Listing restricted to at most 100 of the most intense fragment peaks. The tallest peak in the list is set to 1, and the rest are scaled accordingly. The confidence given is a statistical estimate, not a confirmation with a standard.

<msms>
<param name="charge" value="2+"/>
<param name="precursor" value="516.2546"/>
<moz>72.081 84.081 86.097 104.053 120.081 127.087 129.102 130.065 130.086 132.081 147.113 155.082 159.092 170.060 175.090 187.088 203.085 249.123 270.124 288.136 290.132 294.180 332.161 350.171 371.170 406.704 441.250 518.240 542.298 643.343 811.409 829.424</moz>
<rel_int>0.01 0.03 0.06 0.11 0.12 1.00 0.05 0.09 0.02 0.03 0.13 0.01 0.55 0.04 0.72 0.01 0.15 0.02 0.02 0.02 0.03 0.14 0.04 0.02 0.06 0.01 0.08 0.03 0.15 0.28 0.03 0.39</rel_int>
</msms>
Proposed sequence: AMWTTFFK
Estimated confidence: confident, 99%
Precursor error: +0.0 ppm
Matched intensity: 69%
Bonds covered: 6 of 7
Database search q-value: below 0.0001
Organism: Nitrososphaera viennensis
Precursor neutral mass: 1030.495 Da
Stretches of unproven order: A1-M2
Peak identities:
84.081  immonium K-NH3
104.053  immonium M
120.081  immonium F
129.102  y1-H2O
130.086  y1-NH3
147.113  y1
159.092  immonium W
175.090  a2
203.085  b2
249.123  TF internal
270.124  WT-H2O internal
288.136  WT internal
294.180  y2
332.161  TTF-H2O internal
350.171  TTF internal
406.704  y6-NH3++
441.250  y3
542.298  y4
643.343  y5
811.409  y6-H2O
829.424  y6

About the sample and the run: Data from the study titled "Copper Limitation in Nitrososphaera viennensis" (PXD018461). In terms of species, the sample is from Nitrososphaera viennensis EN76. Experimental condition: strain: EN76; material: cells; treatment: copper limitation (TETA chelator); time: 13 days; extract: TRIzol protein extract. Cleaved with trypsin. Note that the instrument was Q Exactive Plus. Fragments with a clear isotope pattern were recalculated as singly charged ions.